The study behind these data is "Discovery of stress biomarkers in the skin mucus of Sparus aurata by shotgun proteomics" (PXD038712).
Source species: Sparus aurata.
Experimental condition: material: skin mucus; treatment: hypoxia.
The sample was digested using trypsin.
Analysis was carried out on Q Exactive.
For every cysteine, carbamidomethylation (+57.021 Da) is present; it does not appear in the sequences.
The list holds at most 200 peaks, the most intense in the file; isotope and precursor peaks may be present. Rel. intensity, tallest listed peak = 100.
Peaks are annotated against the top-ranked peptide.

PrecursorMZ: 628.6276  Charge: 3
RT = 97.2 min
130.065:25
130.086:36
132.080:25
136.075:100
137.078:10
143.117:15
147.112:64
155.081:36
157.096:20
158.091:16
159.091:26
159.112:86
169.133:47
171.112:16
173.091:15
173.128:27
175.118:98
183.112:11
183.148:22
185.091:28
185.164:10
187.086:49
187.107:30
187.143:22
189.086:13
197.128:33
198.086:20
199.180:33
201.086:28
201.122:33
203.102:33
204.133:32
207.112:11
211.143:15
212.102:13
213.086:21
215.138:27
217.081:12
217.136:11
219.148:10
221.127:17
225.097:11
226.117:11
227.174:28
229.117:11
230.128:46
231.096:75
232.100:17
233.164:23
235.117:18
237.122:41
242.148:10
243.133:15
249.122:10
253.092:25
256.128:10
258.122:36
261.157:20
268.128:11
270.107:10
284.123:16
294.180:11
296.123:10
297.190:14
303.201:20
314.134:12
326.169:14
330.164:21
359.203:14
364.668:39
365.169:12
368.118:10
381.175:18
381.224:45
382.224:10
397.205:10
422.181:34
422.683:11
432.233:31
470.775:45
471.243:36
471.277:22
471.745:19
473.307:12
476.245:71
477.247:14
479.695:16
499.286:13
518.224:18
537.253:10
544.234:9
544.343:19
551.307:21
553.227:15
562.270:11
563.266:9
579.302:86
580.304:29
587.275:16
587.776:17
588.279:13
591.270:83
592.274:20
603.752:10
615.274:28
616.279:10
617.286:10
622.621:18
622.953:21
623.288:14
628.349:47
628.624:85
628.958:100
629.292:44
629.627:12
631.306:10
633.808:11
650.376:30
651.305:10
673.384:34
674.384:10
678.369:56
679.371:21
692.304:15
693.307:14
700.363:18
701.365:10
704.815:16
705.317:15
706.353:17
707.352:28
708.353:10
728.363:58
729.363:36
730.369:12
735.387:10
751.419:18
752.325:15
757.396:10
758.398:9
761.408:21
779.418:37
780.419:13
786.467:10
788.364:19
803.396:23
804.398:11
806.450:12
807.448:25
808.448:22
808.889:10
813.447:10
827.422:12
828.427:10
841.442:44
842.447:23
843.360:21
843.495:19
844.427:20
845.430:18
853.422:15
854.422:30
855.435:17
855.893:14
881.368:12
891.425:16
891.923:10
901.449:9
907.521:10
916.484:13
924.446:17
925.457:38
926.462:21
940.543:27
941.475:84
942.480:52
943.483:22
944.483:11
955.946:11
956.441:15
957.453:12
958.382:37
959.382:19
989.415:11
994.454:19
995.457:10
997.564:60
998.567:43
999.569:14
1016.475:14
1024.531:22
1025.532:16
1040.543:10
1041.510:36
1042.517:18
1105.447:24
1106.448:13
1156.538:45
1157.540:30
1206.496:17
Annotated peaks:
| m/z | ion |
|---|---|
| 158.091 | y1-NH3 |
| 175.118 | y1 |
| 364.668 | y6^2+ |
| 365.169 | y6^2+ isotope |
| 368.118 | int. DDH |
| 422.181 | y7^2+ |
| 422.683 | y7^2+ isotope |
| 432.233 | b4 |
| 476.245 | y4 |
| 477.247 | y4 isotope |
| 479.695 | y8^2+ |
| 551.307 | a5 |
| 553.227 | y9^2+ |
| 562.270 | b5-NH3 |
| 579.302 | b5 |
| 580.304 | b5 isotope |
| 591.270 | y5 |
| 592.274 | y5 isotope |
| 603.752 | y10^2+ |
| 622.621 | precursor-H2O^3+ |
| 622.953 | precursor-H2O^3+ isotope |
| 623.288 | precursor-H2O^3+ 2nd isotope |
| 628.624 | precursor^3+ |
| 628.958 | precursor^3+ isotope |
| 629.292 | precursor^3+ 2nd isotope |
| 629.627 | precursor^3+ 3rd isotope |
| 650.376 | a6 |
| 678.369 | b6 |
| 679.371 | b6 isotope |
| 704.815 | b12^2+ |
| 705.317 | b12^2+ isotope |
| 751.419 | a7 |
| 761.408 | b7-H2O |
| 779.418 | b7 |
| 780.419 | b7 isotope |
| 843.360 | y7 |
| 958.382 | y8 |
| 959.382 | y8 isotope |
| 1041.510 | b9 |
| 1042.517 | b9 isotope |
| 1105.447 | y9 |
| 1106.448 | y9 isotope |
| 1156.538 | b10 |
| 1157.540 | b10 isotope |
| 1206.496 | y10 |
Proposed sequence: RGFAFVTFDDHDSVDR - confident
Modified residues: none | Molecular formula: C83H118N24O27 | Matched intensity: 29% | Bond coverage: 10 of 15 | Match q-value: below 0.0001 | From protein: Heterogeneous nuclear ribonucleoprotein A1b (HNRNPA1L2, A0A671X7L2) | Position in protein: 145-160 | Precursor neutral mass: 1882.861 Da | Order not fixed by the main ion series: R1-A4, S13-D15